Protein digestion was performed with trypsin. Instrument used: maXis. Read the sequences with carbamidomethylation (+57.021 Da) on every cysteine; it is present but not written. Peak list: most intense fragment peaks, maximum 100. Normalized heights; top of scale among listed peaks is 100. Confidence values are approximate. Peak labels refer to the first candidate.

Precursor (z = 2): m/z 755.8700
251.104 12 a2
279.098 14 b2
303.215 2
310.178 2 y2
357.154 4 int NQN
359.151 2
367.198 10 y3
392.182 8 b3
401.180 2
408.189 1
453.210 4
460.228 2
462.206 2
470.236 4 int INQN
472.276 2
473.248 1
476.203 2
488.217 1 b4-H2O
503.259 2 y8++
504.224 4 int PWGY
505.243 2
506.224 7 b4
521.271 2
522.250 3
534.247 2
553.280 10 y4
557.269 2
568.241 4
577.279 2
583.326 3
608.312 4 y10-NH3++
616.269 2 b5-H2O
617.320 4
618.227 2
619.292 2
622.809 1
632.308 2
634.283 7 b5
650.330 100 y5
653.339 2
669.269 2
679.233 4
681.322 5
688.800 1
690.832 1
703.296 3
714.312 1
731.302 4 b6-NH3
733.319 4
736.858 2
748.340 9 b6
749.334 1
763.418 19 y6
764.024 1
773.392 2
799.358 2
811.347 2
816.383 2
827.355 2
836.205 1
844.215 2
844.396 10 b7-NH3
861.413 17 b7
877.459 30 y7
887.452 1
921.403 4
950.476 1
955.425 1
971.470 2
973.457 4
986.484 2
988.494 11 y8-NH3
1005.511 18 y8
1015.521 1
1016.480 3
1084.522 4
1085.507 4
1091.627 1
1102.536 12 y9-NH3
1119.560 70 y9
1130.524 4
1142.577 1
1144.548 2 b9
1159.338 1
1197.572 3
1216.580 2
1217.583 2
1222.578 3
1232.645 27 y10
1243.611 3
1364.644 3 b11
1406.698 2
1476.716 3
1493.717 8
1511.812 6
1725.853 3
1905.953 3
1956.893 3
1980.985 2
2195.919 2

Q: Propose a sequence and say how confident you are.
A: DYINQNLPWGYK, secure

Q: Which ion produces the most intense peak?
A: That's y5 at m/z 650.330, in other words the last 5 residues (PWGYK), charge 1+.